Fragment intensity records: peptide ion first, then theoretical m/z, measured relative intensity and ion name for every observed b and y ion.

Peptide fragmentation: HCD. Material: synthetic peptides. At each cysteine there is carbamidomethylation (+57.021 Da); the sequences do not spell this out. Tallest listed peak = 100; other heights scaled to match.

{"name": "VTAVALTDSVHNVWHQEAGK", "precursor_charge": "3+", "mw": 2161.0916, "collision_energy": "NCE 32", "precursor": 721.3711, "x": [138.089, 147.113, 201.123, 204.134, 272.160, 275.171, 371.229, 404.214, 442.266, 532.273, 603.294, 669.331, 696.344, 753.858, 804.382, 855.411, 858.457, 860.924, 896.442, 944.471, 945.977, 954.479, 981.495, 1008.500, 1032.019, 1068.522, 1205.581, 1304.649, 1506.708], "RelativeIntensity": [1.8, 6.6, 31.2, 2.8, 19.0, 8.5, 5.3, 9.6, 2.2, 12.6, 11.8, 19.3, 14.8, 10.7, 45.3, 18.3, 8.3, 49.5, 100.0, 2.8, 33.4, 16.6, 49.6, 2.5, 14.2, 19.3, 20.6, 2.4, 3.0], "label": ["y3++", "y1+", "b2+", "y2+", "b3+", "y3+", "b4+", "y4+", "b5+", "y5+", "y10++", "y6+", "y12++", "y13++", "y14++", "y7+", "b9+", "y15++", "y16++", "b17++", "y17++", "y8+", "y18++", "b19++", "y19++", "y9+", "y10+", "y11+", "y13+"]}

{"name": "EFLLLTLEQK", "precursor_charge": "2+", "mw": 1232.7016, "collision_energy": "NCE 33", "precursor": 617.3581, "x": [147.113, 275.171, 277.118, 390.202, 404.214, 503.286, 517.298, 616.370, 618.346, 731.430, 844.514, 957.598], "RelativeIntensity": [28.6, 22.8, 69.3, 34.9, 14.7, 7.6, 28.6, 17.0, 86.7, 100.0, 62.8, 34.4], "label": ["y1+", "y2+", "b2+", "b3+", "y3+", "b4+", "y4+", "b5+", "y5+", "y6+", "y7+", "y8+"]}

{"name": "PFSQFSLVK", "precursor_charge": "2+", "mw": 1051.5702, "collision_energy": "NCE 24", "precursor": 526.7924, "x": [147.113, 245.128, 246.181, 446.297, 460.219, 593.366, 807.404, 808.456, 955.525], "RelativeIntensity": [18.7, 33.9, 5.3, 4.4, 3.3, 4.9, 3.5, 100.0, 39.1], "label": ["y1+", "b2+", "y2+", "y4+", "b4+", "y5+", "b7+", "y7+", "y8+"]}

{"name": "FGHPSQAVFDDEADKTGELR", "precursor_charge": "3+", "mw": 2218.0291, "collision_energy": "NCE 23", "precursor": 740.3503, "x": [175.119, 288.203, 342.156, 352.208, 363.172, 409.722, 445.241, 474.267, 509.762, 567.275, 575.315, 654.299, 698.323, 725.337, 747.857, 783.376, 824.405, 939.447, 966.424, 971.473], "RelativeIntensity": [13.3, 100.0, 23.2, 57.7, 23.1, 24.3, 29.8, 46.2, 30.8, 52.8, 48.5, 18.9, 53.1, 75.5, 27.7, 24.1, 55.6, 83.3, 70.5, 20.1], "label": ["y1+", "y2+", "b3+", "y6++", "b7++", "y7++", "y8++", "y4+", "y9++", "y10++", "y5+", "b6+", "y12++", "b7+", "y13++", "y14++", "b8+", "y17++", "b18++", "b9+"]}

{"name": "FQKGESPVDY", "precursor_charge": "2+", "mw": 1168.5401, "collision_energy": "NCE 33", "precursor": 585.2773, "x": [182.081, 276.134, 297.108, 339.166, 387.693, 396.177, 404.229, 437.227, 461.251, 493.229, 494.740, 590.293, 677.325, 774.378, 873.446, 894.420, 988.473, 1022.479], "RelativeIntensity": [86.6, 37.9, 100.0, 4.2, 38.3, 1.2, 4.4, 2.1, 6.3, 17.4, 8.7, 20.0, 48.8, 4.2, 24.3, 22.4, 24.2, 3.0], "label": ["y1+", "b2+", "y2+", "b6++", "b7++", "y3+", "b3+", "b8++", "b4+", "y4+", "b9++", "b5+", "b6+", "b7+", "b8+", "y8+", "b9+", "y9+"]}

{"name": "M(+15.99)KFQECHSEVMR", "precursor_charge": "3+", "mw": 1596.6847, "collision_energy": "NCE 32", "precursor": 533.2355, "x": [175.119, 276.136, 276.138, 379.684, 405.228, 423.206, 459.700, 532.718, 551.265, 588.250, 621.302, 661.784, 725.832, 758.361, 918.392, 1047.435, 1064.429], "RelativeIntensity": [100.0, 57.6, 57.6, 25.4, 9.7, 20.1, 32.1, 9.8, 9.1, 49.7, 76.6, 85.4, 14.2, 24.4, 17.8, 18.1, 9.4], "label": ["y1+", "b4++", "b2+", "y6++", "y3+", "b3+", "y7++", "b8++", "b4+", "y9++", "y5+", "y10++", "y11++", "y6+", "y7+", "y8+", "b8+"]}

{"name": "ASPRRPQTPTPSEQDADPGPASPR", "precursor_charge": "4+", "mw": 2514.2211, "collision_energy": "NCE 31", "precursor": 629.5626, "x": [159.076, 175.119, 264.150, 272.172, 292.661, 341.188, 359.204, 398.701, 469.244, 527.294, 546.799, 550.273, 584.315, 638.841, 681.368, 703.363, 767.392, 796.395, 815.402, 824.906, 860.424, 861.900, 917.938], "RelativeIntensity": [3.3, 11.2, 24.9, 3.9, 4.8, 71.4, 5.8, 4.9, 8.3, 22.0, 40.5, 4.5, 28.8, 30.2, 100.0, 54.8, 20.9, 15.7, 17.3, 31.1, 13.6, 6.7, 84.0], "label": ["b2+", "y1+", "y5++", "y2+", "y6++", "y7++", "y3+", "y8++", "b13+++", "y5+", "b10++", "b15+++", "y6+", "b12++", "y7+", "b13++", "b14++", "y8+", "y23+++", "b15++", "b16++", "y17++", "b17++"]}

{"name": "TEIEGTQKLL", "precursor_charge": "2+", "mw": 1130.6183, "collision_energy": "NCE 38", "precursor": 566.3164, "x": [132.102, 231.098, 245.186, 344.182, 373.281, 473.224, 501.340, 530.246, 602.387, 631.293, 659.409, 759.352, 788.451, 887.447, 901.535, 1000.531], "RelativeIntensity": [5.8, 100.0, 4.9, 7.3, 15.7, 2.4, 2.2, 1.2, 1.1, 1.0, 5.8, 0.6, 5.7, 0.3, 2.8, 0.7], "label": ["y1+", "b2+", "y2+", "b3+", "y3+", "b4+", "y4+", "b5+", "y5+", "b6+", "y6+", "b7+", "y7+", "b8+", "y8+", "b9+"]}

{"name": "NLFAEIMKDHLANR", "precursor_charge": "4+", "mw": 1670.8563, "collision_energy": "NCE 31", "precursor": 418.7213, "x": [175.119, 228.134, 237.145, 285.159, 289.162, 305.675, 328.840, 360.199, 363.188, 366.534, 409.549, 427.236, 433.228, 473.283, 482.250, 492.756, 549.298, 610.342, 613.819, 649.338, 722.872, 725.369, 853.464, 984.504, 1097.588], "RelativeIntensity": [19.5, 11.4, 7.6, 1.2, 13.4, 18.1, 3.2, 74.5, 12.1, 11.8, 6.7, 55.5, 53.2, 48.2, 18.5, 100.0, 92.1, 46.2, 62.5, 68.1, 7.9, 48.5, 21.7, 16.2, 2.8], "label": ["y1+", "b2+", "y4++", "y7+++", "y2+", "y5++", "y8+++", "y3+", "y6++", "y9+++", "y10+++", "y7++", "y11+++", "y4+", "y12+++", "y8++", "y9++", "y5+", "y10++", "y11++", "y12++", "y6+", "y7+", "y8+", "y9+"]}